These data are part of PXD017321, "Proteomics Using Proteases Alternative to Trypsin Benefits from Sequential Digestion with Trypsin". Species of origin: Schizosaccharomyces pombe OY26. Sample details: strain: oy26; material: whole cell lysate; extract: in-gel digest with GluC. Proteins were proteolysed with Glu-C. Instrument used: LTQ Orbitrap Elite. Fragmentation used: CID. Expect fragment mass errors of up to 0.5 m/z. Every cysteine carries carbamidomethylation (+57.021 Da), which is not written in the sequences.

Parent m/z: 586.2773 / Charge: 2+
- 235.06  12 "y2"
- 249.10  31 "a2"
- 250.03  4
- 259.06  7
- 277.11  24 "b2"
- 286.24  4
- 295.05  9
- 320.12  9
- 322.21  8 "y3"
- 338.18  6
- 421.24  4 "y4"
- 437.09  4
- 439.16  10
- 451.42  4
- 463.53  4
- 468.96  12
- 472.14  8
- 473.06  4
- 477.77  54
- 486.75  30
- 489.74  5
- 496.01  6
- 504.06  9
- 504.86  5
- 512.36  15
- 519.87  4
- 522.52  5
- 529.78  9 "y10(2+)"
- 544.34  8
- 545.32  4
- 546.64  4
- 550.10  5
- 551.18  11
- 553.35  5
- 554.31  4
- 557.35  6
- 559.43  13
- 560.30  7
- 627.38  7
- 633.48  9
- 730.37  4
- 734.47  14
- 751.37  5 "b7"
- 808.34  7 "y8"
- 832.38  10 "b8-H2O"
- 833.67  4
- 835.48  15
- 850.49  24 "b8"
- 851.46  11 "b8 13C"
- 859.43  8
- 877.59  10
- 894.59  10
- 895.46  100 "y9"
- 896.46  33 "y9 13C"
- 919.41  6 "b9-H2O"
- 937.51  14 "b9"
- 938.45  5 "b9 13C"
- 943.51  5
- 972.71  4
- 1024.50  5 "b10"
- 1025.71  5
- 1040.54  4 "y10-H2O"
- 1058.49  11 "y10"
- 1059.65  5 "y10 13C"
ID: IYSKDGSVSSE (very strong, 99%)
Mods: none; Molecular formula: C49H78N12O21; Calculated mass: 1170.5404 Da; Mass error: -0.3 ppm; Bond coverage: 7 of 10; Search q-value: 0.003; Protein: Large ribosomal subunit protein uL4A (rpl402, P35679); Position in protein: 10-20; Protein's organism: Schizosaccharomyces pombe; Measured neutral mass: 1170.540 Da; Peptide ends: one end was not made by the enzyme; Residues whose order the peaks leave open: K4-S7